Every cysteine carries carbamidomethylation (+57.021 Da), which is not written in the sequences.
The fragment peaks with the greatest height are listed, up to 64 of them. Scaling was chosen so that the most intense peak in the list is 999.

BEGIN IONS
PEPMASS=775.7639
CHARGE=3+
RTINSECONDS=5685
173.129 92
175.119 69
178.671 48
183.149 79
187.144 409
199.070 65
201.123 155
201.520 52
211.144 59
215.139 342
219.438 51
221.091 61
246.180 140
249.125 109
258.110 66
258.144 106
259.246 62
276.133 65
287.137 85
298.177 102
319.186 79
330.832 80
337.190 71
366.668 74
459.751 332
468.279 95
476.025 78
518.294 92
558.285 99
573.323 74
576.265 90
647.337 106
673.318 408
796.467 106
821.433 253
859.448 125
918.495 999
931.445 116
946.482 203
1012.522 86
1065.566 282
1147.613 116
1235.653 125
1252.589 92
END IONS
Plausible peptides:
* TIISAQSLLYGLFPPSLYDVK (confidence 90%)
Modified residues: none
Error: +1.3 ppm
Residues the ladder does not order: T1-I2, I3-Y10, P15-S16, L17-D19, V20-K21
Peak assignments: 246.180 = y2+; 319.186 = y5++; 821.433 = y7+; 918.495 = y8+; 459.751 = y8++; 1065.566 = y9+; 1235.653 = y11+; 215.139 = b2+; 1147.613 = b11+; 468.279 = b5-H2O+; 796.467 = b8-H2O+; 187.144 = a2+; 173.129 = internal-IS-CO; 201.123 = internal-IS; 221.091 = internal-YG; 287.137 = internal-SAQ; 298.177 = internal-PSL; 576.265 = internal-PSLYD; 673.318 = internal-PPSLYD

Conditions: For digestion, trypsin was used. Fragmentation used: HCD.